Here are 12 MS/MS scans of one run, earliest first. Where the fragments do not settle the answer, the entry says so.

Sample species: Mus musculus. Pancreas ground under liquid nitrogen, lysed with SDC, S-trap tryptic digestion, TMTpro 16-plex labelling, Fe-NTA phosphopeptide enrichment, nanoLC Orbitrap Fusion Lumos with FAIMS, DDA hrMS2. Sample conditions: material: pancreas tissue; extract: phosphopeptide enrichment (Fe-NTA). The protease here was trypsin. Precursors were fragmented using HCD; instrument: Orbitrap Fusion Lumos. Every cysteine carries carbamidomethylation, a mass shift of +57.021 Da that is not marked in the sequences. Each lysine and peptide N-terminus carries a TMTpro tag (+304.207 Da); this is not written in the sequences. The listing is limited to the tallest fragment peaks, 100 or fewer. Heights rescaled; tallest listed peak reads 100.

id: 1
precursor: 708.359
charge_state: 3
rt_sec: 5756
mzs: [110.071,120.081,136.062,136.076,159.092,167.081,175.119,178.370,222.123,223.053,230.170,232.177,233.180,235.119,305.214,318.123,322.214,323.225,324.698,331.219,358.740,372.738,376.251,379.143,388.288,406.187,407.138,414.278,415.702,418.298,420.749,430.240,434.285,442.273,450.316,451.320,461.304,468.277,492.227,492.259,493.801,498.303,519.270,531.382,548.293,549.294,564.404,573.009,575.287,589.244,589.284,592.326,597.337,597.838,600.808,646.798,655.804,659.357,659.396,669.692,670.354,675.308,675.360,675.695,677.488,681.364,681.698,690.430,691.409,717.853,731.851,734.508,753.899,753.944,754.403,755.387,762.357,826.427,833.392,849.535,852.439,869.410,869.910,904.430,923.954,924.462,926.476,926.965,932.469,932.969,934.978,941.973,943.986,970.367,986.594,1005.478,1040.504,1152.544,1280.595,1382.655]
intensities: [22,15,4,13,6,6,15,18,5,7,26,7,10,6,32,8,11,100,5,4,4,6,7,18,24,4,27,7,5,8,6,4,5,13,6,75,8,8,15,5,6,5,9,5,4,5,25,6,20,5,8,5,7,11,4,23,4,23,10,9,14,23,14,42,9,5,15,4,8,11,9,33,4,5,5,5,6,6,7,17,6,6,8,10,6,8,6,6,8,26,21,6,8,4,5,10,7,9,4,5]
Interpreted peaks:
- imm(F), 120.081
- y(1)+, 175.119
- cleaved tag, 305.214
- y(2)-NH3+, 318.123
- b(3)-H3PO4++, 322.214
- b(4)-H3PO4++, 372.738
- y(3)+, 406.187
- y(4)+, 519.270
- b(7)-H2O++, 600.808
- precursor-H3PO4+++, 675.360
- precursor-H3PO4+++ isotope, 675.695
- y(6)+, 762.357
- y(7)+, 833.392
- y(8)+, 904.430
- y(9)+, 1005.478
- y(10)+, 1152.544
- y(11)+, 1280.595
Candidate: RLS[+79.9663]TQFTAANELACR picked at isotope +1
Probability correct: 60%
Competing matches: RLST[+79.9663]QFTAANELACR picked at isotope +1 (prob. 30%)
The fragments leave the site open.
Source protein: Perilipin-1 (Plin1, Q8CGN5)
Neutral mass: 2122.055 Da (M+1 peak)

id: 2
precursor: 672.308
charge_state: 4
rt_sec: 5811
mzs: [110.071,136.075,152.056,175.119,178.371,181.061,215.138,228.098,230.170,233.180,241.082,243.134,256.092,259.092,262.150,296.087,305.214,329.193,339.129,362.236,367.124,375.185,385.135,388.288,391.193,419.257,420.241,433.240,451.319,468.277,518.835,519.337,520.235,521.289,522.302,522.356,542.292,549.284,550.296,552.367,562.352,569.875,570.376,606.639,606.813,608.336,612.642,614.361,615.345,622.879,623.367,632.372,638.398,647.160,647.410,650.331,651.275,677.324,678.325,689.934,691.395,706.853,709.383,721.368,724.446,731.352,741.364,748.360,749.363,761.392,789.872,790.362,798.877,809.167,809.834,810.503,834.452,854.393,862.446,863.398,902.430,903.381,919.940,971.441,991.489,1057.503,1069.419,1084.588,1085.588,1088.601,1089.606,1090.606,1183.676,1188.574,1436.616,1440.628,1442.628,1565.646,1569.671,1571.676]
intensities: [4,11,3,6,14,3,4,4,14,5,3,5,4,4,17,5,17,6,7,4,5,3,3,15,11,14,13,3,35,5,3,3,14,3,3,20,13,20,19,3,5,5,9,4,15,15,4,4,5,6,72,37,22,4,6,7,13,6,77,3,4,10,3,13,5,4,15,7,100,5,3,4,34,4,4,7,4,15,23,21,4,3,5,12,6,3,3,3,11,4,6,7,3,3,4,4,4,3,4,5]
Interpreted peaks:
- y(1)+, 175.119
- internal LE-CO, 215.138
- internal EE-H2O, 241.082
- internal LE, 243.134
- internal EE, 259.092
- y(2)+, 262.150
- cleaved tag, 305.214
- y(3)+, 391.193
- b(1)+, 420.241
- y(4)+, 520.235
- a(2)+, 521.289
- y(6)++, 542.292
- b(2)+, 549.284
- internal EK, 562.352
- y(7)++, 606.813
- a(3)+, 650.331
- y(5)+, 651.275
- b(3)+, 678.325
- internal EEK, 691.395
- y(9)++, 706.853
- a(4)+, 721.368
- b(4)-H2O+, 731.352
- y(10)-H3PO4++, 741.364
- b(4)+, 749.363
- y(11)-H3PO4++, 798.877
- a(5)+, 834.452
- b(5)+, 862.446
- y(12)-H3PO4++, 863.398
- y(12)-H2O++, 903.381
- y(13)-H3PO4++, 919.940
- b(6)+, 991.489
Candidate: DEEALEDS[+79.9663]AEEKMEESR picked at isotope +1
Probability correct: 99%
Monoisotopic mass: 2684.2021 Da
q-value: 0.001
Source protein: Caveolae-associated protein 2 (Cavin2, Q63918)
Neutral mass: 2685.203 Da (M+1 peak)
Order not shown by the fragments: D7-S8, A9-E10

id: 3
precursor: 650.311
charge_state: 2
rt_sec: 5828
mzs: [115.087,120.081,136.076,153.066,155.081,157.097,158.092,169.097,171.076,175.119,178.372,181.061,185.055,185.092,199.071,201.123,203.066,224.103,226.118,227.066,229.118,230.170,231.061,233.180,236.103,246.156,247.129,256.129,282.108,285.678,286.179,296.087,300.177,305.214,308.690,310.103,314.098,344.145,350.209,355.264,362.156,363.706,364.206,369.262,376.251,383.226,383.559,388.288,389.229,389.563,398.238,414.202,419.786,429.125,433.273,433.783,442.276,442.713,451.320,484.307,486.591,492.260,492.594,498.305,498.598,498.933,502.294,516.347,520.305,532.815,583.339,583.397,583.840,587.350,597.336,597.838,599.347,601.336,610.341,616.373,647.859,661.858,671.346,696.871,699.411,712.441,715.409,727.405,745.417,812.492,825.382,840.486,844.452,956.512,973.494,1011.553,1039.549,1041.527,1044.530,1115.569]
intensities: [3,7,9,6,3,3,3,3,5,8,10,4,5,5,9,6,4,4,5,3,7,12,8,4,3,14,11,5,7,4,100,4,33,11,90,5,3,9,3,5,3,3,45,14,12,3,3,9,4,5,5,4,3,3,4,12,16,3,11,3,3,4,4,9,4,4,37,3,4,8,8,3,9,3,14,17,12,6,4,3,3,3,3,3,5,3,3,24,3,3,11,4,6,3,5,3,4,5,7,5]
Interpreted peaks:
- y(2)-H2O+, 229.118
- y(2)+, 247.129
- cleaved tag, 305.214
- y(3)-H2O+, 344.145
- y(3)+, 362.156
- b(1)+, 376.251
- b(2)+, 433.273
- b(3)-H3PO4+, 502.294
- b(4)-H3PO4+, 599.347
- b(5)-H3PO4+, 727.405
- b(5)+, 825.382
- b(6)-H3PO4+, 840.486
Candidate: AGS[+79.9663]PQLDDI
Probability correct: 99%
Monoisotopic mass: 1298.6080 Da
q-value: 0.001
Source protein: Translation initiation factor eIF2B subunit epsilon (Eif2b5, Q8CHW4)
Neutral mass: 1298.607 Da
Order not shown by the fragments: S3-Q5, D8-I9

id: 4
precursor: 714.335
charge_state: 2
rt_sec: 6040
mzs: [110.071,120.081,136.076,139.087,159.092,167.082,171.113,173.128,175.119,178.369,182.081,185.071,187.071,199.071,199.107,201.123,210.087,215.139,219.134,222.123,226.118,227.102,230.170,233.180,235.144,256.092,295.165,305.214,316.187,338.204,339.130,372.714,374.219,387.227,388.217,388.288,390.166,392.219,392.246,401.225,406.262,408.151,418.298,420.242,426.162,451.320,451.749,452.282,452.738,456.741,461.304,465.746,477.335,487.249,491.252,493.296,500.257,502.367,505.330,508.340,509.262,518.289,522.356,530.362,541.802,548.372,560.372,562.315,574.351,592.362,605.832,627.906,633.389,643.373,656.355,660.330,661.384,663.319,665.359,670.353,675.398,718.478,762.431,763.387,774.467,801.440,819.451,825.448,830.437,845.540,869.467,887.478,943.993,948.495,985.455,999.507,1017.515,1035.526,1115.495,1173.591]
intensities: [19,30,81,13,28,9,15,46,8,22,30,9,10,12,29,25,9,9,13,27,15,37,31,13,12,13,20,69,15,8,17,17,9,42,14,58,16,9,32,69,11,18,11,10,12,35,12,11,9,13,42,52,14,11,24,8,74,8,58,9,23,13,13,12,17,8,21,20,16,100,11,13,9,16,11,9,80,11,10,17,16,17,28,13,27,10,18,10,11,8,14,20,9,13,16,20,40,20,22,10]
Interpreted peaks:
- imm(Y), 136.076
- y(1)+, 182.081
- y(2)+, 295.165
- cleaved tag, 305.214
- b(1)+, 392.246
- a(2)+, 477.335
- b(2)+, 505.330
- b(3)-H2O+, 574.351
- b(3)+, 592.362
- b(4)-H3PO4+, 675.398
- b(5)-H3PO4+, 762.431
- b(6)-H3PO4+, 819.451
- b(7)-H3PO4+, 948.495
- b(8)-H3PO4+, 1035.526
- b(8)-H2O+, 1115.495
Candidate: SLST[+79.9663]SGESLY
Probability correct: 60%
Competing matches: SLSTS[+79.9663]GESLY (prob. 25%); SLS[+79.9663]TSGESLY (prob. 10%)
The fragments leave the site open.
Source protein: DnaJ homolog subfamily C member 5 (Dnajc5, P60904)
Neutral mass: 1426.655 Da

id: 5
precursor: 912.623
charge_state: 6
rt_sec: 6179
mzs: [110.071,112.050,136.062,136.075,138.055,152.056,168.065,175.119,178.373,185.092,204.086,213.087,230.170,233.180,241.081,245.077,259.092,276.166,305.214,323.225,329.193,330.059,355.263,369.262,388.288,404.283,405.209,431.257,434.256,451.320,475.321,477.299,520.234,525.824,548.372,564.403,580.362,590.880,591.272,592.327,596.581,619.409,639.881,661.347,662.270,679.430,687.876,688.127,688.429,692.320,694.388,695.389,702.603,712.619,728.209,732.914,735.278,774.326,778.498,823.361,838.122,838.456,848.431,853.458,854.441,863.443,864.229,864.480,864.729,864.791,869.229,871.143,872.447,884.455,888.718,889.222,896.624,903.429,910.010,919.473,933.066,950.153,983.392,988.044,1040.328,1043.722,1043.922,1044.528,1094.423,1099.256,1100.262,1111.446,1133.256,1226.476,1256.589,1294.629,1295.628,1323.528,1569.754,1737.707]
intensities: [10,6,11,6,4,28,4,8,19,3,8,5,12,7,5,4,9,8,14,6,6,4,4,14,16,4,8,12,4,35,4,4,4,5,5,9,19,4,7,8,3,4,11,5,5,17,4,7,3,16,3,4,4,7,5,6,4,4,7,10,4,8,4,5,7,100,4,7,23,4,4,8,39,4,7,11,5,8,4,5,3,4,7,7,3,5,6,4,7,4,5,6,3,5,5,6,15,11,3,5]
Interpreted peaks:
- imm(H), 110.071
- y(1)+, 175.119
- y(2)+, 276.166
- cleaved tag, 305.214
- b(1)++, 369.262
- y(3)+, 405.209
- y(4)+, 520.234
- b(4)++, 525.824
- y(5)+, 591.272
- b(6)++, 639.881
- y(11)++, 662.270
- y(6)+, 692.320
- b(8)++, 732.914
- y(7)+, 823.361
- y(8)+, 983.392
- y(9)-NH3+, 1094.423
- y(9)+, 1111.446
- y(10)+, 1226.476
- y(19)++, 1256.589
- y(11)+, 1323.528
- y(15)+, 1737.707
Candidate: KPSELN[+0.9840]GEAS[+79.9663]KSQEMVHLVNKEPSETPDQCMTADETR
Probability correct: 90%
Monoisotopic mass: 5469.6886 Da
Source protein: CD44 antigen (Cd44, P15379)
Neutral mass: 5469.694 Da
Order not shown by the fragments: P2-E4, L5-N6, G7-E8, A9-L18, V19-E22, P23-T26

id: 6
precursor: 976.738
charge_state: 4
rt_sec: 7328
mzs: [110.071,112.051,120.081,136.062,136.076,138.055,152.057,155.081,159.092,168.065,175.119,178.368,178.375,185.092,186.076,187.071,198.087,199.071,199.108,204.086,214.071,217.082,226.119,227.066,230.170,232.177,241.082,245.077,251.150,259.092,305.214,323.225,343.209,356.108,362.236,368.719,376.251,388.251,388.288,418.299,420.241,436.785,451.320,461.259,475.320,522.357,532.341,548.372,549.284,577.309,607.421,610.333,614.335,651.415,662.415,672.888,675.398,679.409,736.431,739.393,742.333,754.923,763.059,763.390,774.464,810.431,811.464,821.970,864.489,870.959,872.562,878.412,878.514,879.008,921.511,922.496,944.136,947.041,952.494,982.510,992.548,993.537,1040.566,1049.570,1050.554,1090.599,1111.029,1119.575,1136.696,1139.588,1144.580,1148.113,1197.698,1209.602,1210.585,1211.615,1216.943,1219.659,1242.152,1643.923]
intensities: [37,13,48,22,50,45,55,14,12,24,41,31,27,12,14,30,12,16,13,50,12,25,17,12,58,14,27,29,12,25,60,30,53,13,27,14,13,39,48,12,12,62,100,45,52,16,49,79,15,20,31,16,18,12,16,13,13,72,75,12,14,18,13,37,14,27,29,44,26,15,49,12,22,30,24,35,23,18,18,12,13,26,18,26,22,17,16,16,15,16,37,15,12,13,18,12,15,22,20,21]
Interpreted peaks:
- imm(H), 110.071
- imm(F), 120.081
- y(1)+, 175.119
- cleaved tag, 305.214
- y(3)+, 343.209
- b(1)+, 362.236
- y(5)++, 436.785
- b(2)+, 475.320
- b(3)+, 532.341
- a(4)+, 651.415
- y(9)-H3PO4++, 672.888
- b(4)+, 679.409
- b(5)+, 736.431
- y(12)-H3PO4++, 821.970
- b(6)+, 864.489
- y(12)++, 870.959
- y(5)+, 872.562
- y(13)-H3PO4++, 878.514
- y(13)-H3PO4++ isotope, 879.008
- b(7)+, 921.511
- y(14)-H3PO4++, 947.041
- b(8)+, 992.548
- b(9)+, 1049.570
- y(17)-H3PO4++, 1090.599
- y(17)++, 1139.588
- y(18)-H3PO4++, 1148.113
- y(8)-H3PO4+, 1197.698
- b(10)+, 1209.602
- y(20)-H3PO4++, 1242.152
Candidate: GIGFGQGAGCLSTDTGEHLGLQFQQS[+79.9663]PKPAR picked at isotope +1
Probability correct: 80%
Competing matches: GIGFGQ[+0.9840]GAGCLSTDTGEHLGLQFQQS[+79.9663]PKPAR (prob. 5%)
Deamidation and a 13C precursor both add about 1 Da.
Source protein: Cysteine and glycine-rich protein 3 (Csrp3, P50462)
Neutral mass: 3902.923 Da (M+1 peak)

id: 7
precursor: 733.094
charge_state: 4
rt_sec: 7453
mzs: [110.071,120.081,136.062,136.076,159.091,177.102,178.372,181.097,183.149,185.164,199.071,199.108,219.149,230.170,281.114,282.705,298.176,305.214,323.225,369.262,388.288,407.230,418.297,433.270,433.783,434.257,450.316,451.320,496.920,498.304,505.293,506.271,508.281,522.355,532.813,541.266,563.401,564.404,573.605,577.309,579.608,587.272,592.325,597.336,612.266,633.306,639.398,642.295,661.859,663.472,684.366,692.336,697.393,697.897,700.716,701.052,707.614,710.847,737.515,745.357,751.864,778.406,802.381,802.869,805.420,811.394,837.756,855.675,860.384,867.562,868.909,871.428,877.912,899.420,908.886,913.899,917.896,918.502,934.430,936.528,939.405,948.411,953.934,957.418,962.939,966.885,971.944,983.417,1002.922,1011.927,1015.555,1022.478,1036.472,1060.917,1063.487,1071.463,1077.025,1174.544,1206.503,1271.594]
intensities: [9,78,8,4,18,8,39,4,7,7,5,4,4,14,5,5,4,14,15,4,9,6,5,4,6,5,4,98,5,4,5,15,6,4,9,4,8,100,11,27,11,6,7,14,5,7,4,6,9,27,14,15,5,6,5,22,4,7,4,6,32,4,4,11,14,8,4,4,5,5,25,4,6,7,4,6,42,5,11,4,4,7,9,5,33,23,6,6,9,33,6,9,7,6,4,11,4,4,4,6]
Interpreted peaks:
- imm(F), 120.081
- imm(W), 159.091
- internal SPL, 298.176
- cleaved tag, 305.214
- b(1)+, 434.257
- b(2)+, 505.293
- y(4)+, 506.271
- y(9)++, 508.281
- y(5)+, 577.309
- b(3)+, 592.325
- b(8)++, 633.306
- y(6)+, 692.336
- b(11)-H3PO4++, 751.864
- b(4)+, 778.406
- y(7)+, 805.420
- b(13)++, 913.899
- y(8)+, 918.502
- b(14)-H2O++, 948.411
- b(14)++, 957.418
- y(9)+, 1015.555
Candidate: EASWSEDRPGT[+79.9663]PESPLLDAPFSR picked at isotope +1
Probability correct: 65%
Competing matches: EASWS[+79.9663]EDRPGTPESPLLDAPFSR picked at isotope +1 (prob. 25%)
The fragments leave the site open.
Source protein: Protein Shroom3 (Shroom3, Q9QXN0)
Neutral mass: 2928.347 Da (M+1 peak)

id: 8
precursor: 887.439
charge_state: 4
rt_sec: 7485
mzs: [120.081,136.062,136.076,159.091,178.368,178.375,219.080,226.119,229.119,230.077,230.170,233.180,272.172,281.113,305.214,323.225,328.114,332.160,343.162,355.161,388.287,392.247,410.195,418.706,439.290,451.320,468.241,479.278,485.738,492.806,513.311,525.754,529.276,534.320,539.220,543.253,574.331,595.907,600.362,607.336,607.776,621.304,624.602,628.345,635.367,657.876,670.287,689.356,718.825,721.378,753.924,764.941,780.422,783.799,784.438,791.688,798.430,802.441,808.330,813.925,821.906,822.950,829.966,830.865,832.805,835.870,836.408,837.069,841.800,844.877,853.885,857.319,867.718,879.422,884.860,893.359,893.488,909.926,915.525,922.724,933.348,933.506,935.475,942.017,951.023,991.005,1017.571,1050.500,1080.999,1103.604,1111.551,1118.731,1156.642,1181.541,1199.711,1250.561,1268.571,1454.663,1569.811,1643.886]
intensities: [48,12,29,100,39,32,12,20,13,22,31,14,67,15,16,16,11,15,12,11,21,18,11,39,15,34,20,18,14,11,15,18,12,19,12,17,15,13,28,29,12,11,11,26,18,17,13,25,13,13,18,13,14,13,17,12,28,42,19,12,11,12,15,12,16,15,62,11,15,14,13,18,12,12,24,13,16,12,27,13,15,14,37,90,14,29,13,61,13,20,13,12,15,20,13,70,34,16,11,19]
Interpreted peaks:
- imm(W), 159.091
- y(2)+, 272.172
- cleaved tag, 305.214
- internal PQE, 355.161
- b(1)+, 392.247
- b(2)+, 479.278
- y(8)-H3PO4++, 600.362
- b(3)+, 607.336
- b(4)+, 721.378
- b(5)+, 836.408
- b(6)+, 935.475
- b(7)+, 1050.500
- b(8)+, 1181.541
- y(8)-H3PO4+, 1199.711
- b(9)-H2O+, 1250.561
- b(9)+, 1268.571
- b(10)+, 1454.663
Candidate: SSQNDVDMSWIPQETLNQINKAS[+79.9663]PR
Probability correct: 90%
Monoisotopic mass: 3545.7471 Da
Source protein: Translocon-associated protein subunit alpha (Ssr1, Q9CY50)
Neutral mass: 3545.727 Da
Order not shown by the fragments: I11-S23, P24-R25

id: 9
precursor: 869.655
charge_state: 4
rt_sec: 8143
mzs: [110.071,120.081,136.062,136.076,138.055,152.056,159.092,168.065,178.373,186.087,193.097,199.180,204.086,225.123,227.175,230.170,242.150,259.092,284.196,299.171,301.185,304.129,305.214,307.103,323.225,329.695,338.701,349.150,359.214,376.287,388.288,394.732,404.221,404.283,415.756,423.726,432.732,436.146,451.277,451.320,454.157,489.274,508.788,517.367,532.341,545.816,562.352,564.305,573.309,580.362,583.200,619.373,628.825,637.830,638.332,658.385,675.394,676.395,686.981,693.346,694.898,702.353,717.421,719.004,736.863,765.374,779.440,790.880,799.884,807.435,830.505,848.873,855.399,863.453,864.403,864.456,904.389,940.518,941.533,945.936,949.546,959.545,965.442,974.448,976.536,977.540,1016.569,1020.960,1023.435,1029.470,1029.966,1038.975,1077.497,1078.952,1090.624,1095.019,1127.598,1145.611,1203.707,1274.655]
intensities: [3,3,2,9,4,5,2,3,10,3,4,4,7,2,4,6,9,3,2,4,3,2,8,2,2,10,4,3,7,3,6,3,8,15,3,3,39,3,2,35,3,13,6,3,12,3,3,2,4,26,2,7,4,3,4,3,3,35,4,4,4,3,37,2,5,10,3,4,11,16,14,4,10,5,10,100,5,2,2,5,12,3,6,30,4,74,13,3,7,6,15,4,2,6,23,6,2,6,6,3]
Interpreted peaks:
- imm(H), 110.071
- imm(Y), 136.076
- internal QG, 186.087
- internal LI-CO, 199.180
- internal LI, 227.175
- internal LQ, 242.150
- internal EE, 259.092
- internal GLI, 284.196
- internal LQG, 299.171
- cleaved tag, 305.214
- internal QGY, 349.150
- y(3)++, 359.214
- a(1)+, 376.287
- b(1)+, 404.283
- y(4)++, 415.756
- y(1)+, 451.320
- y(6)++, 508.788
- b(2)+, 532.341
- y(2)-H2O+, 562.352
- y(7)-H2O++, 564.305
- y(7)++, 573.309
- y(2)+, 580.362
- b(3)+, 619.373
- y(8)-H2O++, 628.825
- y(8)++, 637.830
- y(8)++ isotope, 638.332
- b(4)-H2O+, 658.385
- b(4)+, 676.395
- y(9)-H2O++, 693.346
- y(9)++, 702.353
- y(3)+, 717.421
- y(10)-H3PO4++, 736.863
- y(11)-H3PO4++, 765.374
- a(5)+, 779.440
- b(5)+, 807.435
- y(4)+, 830.505
- y(12)-H3PO4++, 848.873
- b(6)+, 864.456
- y(5)-H2O+, 941.533
- a(7)+, 949.546
- y(5)+, 959.545
- b(7)+, 977.540
- y(6)+, 1016.569
- y(15)-H3PO4++, 1023.435
- b(8)+, 1090.624
- y(7)-H2O+, 1127.598
- y(7)+, 1145.611
- b(9)+, 1203.707
- y(8)+, 1274.655
Candidate: VQSGMGLILQGYES[+79.9663]GS[+79.9663]EEEGEIHEK picked at isotope +1
Probability correct: 95%
Monoisotopic mass: 3473.5960 Da
Neutral mass: 3474.591 Da (M+1 peak)
Order not shown by the fragments: Q10-S16

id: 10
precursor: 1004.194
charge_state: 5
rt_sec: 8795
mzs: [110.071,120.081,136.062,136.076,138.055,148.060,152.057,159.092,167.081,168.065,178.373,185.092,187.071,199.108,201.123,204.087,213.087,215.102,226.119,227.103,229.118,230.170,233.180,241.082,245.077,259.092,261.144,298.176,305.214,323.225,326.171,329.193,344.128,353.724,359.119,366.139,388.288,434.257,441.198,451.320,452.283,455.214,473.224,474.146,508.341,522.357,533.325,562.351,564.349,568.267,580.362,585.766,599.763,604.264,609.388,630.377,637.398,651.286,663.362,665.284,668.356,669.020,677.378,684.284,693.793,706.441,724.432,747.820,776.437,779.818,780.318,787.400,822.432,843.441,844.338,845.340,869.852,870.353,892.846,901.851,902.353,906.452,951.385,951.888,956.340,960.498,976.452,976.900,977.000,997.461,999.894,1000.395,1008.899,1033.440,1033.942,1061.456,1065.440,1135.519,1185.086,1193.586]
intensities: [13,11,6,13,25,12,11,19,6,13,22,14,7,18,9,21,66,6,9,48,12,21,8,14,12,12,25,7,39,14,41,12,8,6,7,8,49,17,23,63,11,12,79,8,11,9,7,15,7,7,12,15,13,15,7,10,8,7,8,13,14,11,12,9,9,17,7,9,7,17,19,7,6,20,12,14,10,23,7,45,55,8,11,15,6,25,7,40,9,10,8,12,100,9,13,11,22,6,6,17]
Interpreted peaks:
- imm(H), 110.071
- imm(F), 120.081
- y(1)+, 148.060
- y(2)+, 261.144
- cleaved tag, 305.214
- internal DLP, 326.171
- internal MPD, 344.128
- internal GGDE, 359.119
- internal PEVD, 441.198
- b(1)+, 452.283
- y(4)-H2O+, 455.214
- y(4)+, 473.224
- b(7)++, 599.763
- y(5)+, 604.264
- b(8)++, 665.284
- b(3)+, 668.356
- internal DEK, 677.378
- b(9)++, 693.793
- b(11)++, 779.818
- b(11)++ isotope, 780.318
- b(12)++, 844.338
- b(13)-H2O++, 892.846
- b(13)++, 901.851
- b(13)++ isotope, 902.353
- b(14)++, 951.385
- b(14)++ isotope, 951.888
- b(6)-CH4SO+, 997.461
- b(15)-H2O++, 999.894
- precursor-NH3^5, 1000.395
- b(15)++, 1008.899
- b(6)+, 1061.456
- b(16)++, 1065.440
Candidate: FSEM[+15.9949]MDHMGGDEDVDLPEVDGADDDS[+79.9663]QDS[+79.9663]DDEKMPDLE picked at isotope +2
Probability correct: 50%
Competing matches: FSEMM[+15.9949]DHMGGDEDVDLPEVDGADDDS[+79.9663]QDS[+79.9663]DDEKMPDLE picked at isotope +2 (prob. 40%)
The fragments leave the site open.
Source protein: Prostaglandin E synthase 3 (Ptges3, Q9R0Q7)
Neutral mass: 5015.934 Da (M+2 peak)

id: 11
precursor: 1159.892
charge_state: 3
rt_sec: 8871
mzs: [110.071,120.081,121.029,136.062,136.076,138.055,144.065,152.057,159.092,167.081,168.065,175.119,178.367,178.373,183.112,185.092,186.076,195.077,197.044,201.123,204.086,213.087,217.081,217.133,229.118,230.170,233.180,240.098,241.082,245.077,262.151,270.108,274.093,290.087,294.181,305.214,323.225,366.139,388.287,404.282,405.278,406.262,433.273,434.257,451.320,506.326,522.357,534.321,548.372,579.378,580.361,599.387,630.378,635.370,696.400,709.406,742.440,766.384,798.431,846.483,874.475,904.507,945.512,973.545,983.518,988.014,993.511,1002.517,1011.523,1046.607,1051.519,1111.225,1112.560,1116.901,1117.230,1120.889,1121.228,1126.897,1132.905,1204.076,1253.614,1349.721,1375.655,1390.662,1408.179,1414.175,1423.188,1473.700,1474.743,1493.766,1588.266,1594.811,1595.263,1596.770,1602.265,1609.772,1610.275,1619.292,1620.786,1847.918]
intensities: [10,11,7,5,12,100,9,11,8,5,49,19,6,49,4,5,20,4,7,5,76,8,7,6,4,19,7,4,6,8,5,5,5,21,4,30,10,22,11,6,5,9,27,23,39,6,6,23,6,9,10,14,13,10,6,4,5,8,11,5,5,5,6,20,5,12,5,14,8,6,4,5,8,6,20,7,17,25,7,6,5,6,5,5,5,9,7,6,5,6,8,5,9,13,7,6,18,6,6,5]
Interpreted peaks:
- imm(F), 120.081
- imm(Y), 136.076
- imm(W), 159.092
- y(1)+, 175.119
- cleaved tag, 305.214
- a(1)+, 405.278
- b(1)+, 433.273
- a(2)+, 506.326
- b(2)+, 534.321
- y(5)+, 599.387
- y(6)-NH3+, 696.400
- b(10)++, 766.384
- a(5)+, 846.483
- b(5)+, 874.475
- b(6)+, 945.512
- y(8)+, 973.545
- y(18)-H3PO4++, 1002.517
- precursor-H3PO4+++, 1126.897
- y(11)+, 1349.721
- b(9)+, 1375.655
- b(22)-H3PO4++, 1390.662
- y(25)-H3PO4++, 1423.188
- y(26)-H3PO4++, 1473.700
- y(13)+, 1493.766
- y(14)+, 1594.811
- y(17)-H3PO4+, 1847.918
Candidate: QTPGWAWEDRPSS[+79.9663]TGSTQFPYNPLTIR picked at isotope +1
Probability correct: 55%
Competing matches: QTPGWAWEDRPS[+79.9663]STGSTQFPYNPLTIR picked at isotope +1 (prob. 30%); QTPGWAWEDRPSST[+79.9663]GSTQFPYNPLTIR picked at isotope +1 (prob. 10%)
The fragments leave the site open.
Source protein: Nuclear receptor corepressor 1 (Ncor1, Q60974)
Neutral mass: 3476.654 Da (M+1 peak)

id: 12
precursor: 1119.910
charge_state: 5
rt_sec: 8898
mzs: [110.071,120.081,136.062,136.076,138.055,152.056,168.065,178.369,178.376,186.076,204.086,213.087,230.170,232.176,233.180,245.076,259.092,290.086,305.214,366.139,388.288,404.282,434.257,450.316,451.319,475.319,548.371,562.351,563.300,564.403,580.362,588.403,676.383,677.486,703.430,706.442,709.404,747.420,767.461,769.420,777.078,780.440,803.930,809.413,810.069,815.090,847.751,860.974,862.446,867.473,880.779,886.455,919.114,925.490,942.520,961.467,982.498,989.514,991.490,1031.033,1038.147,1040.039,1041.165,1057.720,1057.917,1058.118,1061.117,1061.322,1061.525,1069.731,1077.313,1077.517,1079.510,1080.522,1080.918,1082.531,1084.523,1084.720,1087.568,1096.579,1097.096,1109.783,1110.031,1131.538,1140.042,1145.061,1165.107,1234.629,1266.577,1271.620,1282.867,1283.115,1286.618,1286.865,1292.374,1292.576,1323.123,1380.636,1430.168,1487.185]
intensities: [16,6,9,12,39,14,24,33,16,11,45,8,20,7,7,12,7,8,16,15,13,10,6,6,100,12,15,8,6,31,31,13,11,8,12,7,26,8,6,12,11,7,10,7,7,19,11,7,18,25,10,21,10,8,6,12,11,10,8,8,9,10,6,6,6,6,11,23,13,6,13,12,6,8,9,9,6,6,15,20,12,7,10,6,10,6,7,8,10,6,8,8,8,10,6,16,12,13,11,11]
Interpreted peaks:
- imm(H), 110.071
- cleaved tag, 305.214
- b(1)+, 434.257
- y(1)+, 451.319
- y(2)-H2O+, 562.351
- b(2)+, 563.300
- y(2)+, 580.362
- b(3)+, 676.383
- y(3)+, 709.404
- b(4)+, 747.420
- b(8)++, 769.420
- y(4)+, 780.440
- b(9)-H3PO4++, 803.930
- b(16)+++, 847.751
- b(5)+, 862.446
- y(5)+, 867.473
- b(17)+++, 880.779
- b(18)+++, 919.114
- y(14)++, 961.467
- y(6)+, 982.498
- b(12)-H3PO4++, 989.514
- b(6)+, 991.490
- b(13)-H3PO4++, 1040.039
- b(13)-NH3++, 1080.522
- y(16)++, 1082.531
- b(14)-H3PO4++, 1096.579
- y(17)-NH3++, 1131.538
- y(17)++, 1140.042
- b(15)-H3PO4++, 1165.107
Candidate: EELADENKS[+79.9663]LEETLHNVDLS[+79.9663]S[+79.9663]DDELPRDEEALEDSAEEK
Probability correct: 98%
Monoisotopic mass: 5594.5097 Da
Source protein: Caveolae-associated protein 2 (Cavin2, Q63918)
Neutral mass: 5594.514 Da
Order not shown by the fragments: N7-K8, S9-N16, L19-D22, E24-L25, P26-E33